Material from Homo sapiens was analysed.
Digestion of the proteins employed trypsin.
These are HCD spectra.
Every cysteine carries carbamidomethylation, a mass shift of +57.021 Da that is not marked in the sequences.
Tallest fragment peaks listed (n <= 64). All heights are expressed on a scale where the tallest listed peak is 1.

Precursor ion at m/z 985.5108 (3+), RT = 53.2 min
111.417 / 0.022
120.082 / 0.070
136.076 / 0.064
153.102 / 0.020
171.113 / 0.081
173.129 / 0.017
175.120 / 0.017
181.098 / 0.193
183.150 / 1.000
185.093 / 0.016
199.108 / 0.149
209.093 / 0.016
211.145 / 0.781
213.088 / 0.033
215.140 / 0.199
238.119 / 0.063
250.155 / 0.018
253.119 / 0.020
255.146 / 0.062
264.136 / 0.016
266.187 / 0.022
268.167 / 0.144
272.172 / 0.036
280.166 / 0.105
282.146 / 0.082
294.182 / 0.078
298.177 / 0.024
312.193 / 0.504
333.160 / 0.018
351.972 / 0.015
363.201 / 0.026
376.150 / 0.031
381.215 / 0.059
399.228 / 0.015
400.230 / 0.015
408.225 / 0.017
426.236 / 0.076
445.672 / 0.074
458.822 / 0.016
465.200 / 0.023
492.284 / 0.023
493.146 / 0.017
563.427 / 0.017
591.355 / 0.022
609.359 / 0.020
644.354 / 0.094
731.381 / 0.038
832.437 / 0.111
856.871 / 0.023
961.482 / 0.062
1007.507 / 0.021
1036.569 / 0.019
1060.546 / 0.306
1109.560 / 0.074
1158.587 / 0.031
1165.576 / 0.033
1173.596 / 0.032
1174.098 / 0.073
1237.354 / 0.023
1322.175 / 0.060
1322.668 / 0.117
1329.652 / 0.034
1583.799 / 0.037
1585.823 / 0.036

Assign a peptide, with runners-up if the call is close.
{"PLTPTVQGFQWTLRGPDVETSPFGAPR": "99%"}

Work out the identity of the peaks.
183.150 a_2; 211.145 b_2; 312.193 b_3; 1060.546 y_10; 215.140 int LT; 181.098 int TP-H2O; 199.108 int TP; 1322.668 y_24^2 M+1; 832.437 y_8; 280.166 int PTV-H2O; 644.354 y_6; 171.113 int TP-CO; 294.182 b_3-H2O; 426.236 int PTVQ; 1109.560 y_20^2; 1174.098 y_21^2 M+1; 120.082 F immonium; 255.146 y_2-NH3; 961.482 y_9; 1322.175 y_24^2; 731.381 y_7; 272.172 y_2; 1329.652 y_13; 213.088 int PD; 1173.596 y_21^2; 298.177 int PTV; 492.284 b_5-H2O; 591.355 b_6-H2O; 1007.507 y_18^2; 609.359 b_6; 175.120 y_1; 185.093 int SP; 400.230 y_4; 399.228 int TPTV

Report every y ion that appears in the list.
y1, y2, y4, y6, y7, y8, y9, y10, y13, y18, y20, y21 and y24.

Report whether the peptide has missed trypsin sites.
The number of missed sites is 1: after R14.

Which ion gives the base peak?
The peak at m/z 183.150 is a_2: the first 2 residues (PL), charge 1+, minus CO.

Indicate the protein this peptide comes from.
NBPF family member NBPF3 (NBPF3, Q9H094), residues 2 to 28.